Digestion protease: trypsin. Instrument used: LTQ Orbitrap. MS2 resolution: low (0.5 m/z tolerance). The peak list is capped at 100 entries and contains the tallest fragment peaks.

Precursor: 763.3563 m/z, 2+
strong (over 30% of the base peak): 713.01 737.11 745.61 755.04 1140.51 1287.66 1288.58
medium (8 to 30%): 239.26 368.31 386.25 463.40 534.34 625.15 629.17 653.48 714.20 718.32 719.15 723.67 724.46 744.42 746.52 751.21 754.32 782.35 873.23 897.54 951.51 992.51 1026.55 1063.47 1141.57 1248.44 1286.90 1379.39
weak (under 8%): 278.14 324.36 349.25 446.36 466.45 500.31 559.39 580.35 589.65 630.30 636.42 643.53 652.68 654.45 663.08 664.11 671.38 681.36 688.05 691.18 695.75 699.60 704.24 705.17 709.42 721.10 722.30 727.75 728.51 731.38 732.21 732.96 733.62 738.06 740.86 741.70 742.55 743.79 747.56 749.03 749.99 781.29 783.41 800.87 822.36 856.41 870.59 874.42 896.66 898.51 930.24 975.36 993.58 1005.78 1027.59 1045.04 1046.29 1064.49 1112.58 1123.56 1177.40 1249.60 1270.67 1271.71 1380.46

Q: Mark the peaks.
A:
  653.48 y6
  782.35 y7
  897.54 y8
  1026.55 y9
  1140.51 y10
  1287.66 y11
  713.01 y12++
  239.26 b2
  386.25 b3
  500.31 b4
  629.17 b5
  744.42 b6
  873.23 b7
  636.42 y6-NH3
  1123.56 y10-NH3
  1270.67 y11-NH3
  368.31 b3-H2O
  856.41 b7-NH3
  754.32 prec-H2O++
  630.30 b5 13C
  654.45 y6 13C
  783.41 y7 13C
  874.42 b7 13C
  898.51 y8 13C
  1027.59 y9 13C
  1141.57 y10 13C
  1271.71 y11-NH3 13C
  1288.58 y11 13C

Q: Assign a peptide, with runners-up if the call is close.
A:
- THFNEDELANAMK[+6.0201] [0.99]